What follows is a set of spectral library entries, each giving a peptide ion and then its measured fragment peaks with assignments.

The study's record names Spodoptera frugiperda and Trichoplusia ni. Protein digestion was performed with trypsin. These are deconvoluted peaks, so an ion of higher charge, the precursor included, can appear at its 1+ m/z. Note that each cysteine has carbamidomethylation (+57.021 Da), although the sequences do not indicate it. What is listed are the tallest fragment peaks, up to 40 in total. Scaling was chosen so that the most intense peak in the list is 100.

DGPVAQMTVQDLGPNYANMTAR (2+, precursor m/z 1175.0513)
- 122.12	4.0
- 126.44	4.3
- 150.30	4.8
- 169.13	9.2
- 197.93	5.7
- 341.18	11.6 <a4>
- 369.18	9.3 <b4>
- 440.22	11.6 <b5>
- 568.27	8.1 <b6>
- 592.29	8.8 <y5>
- 653.34	6.5
- 663.32	7.9 <y6>
- 1037.49	30.7 <y9>
- 1038.48	11.6
- 1041.38	6.9
- 1094.51	100.0 <y10>
- 1207.57	38.8 <y11>
- 1208.60	12.4
- 1322.61	52.8 <y12>
- 1329.77	7.6
- 1433.67	8.8 <y13-17>
- 1450.68	75.8 <y13>
- 1549.73	37.5 <y14>
- 1650.78	42.1 <y15>
- 1781.84	44.2 <y16>
- 1909.88	10.2 <y17>
- 1910.86	22.3
- 1989.12	9.3
- 1989.67	7.5
Confidence in the match: high

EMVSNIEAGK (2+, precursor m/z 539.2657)
- 129.10	11.4 <y1-18>
- 136.08	6.2
- 141.51	4.2
- 147.11	7.1 <y1>
- 147.39	8.0
- 147.39	8.1
- 149.04	6.5
- 167.08	21.3
- 175.12	6.2
- 178.24	12.8
- 185.09	12.3
- 209.78	5.5
- 222.18	5.6
- 228.20	5.4
- 233.10	42.1 <a2>
- 261.09	10.8 <b2>
- 275.17	30.6 <y3>
- 282.05	24.7
- 299.06	21.3
- 300.06	34.6
- 301.06	78.0
- 345.98	6.8
- 404.21	23.8 <y4>
- 417.03	11.9
- 418.04	40.9
- 506.11	7.7
- 517.30	11.2 <y5>
- 631.34	20.0 <y6>
- 634.57	6.6
- 718.38	100.0 <y7>
- 732.78	6.6
- 817.44	53.2 <y8>
- 970.81	7.2
Confidence in the match: high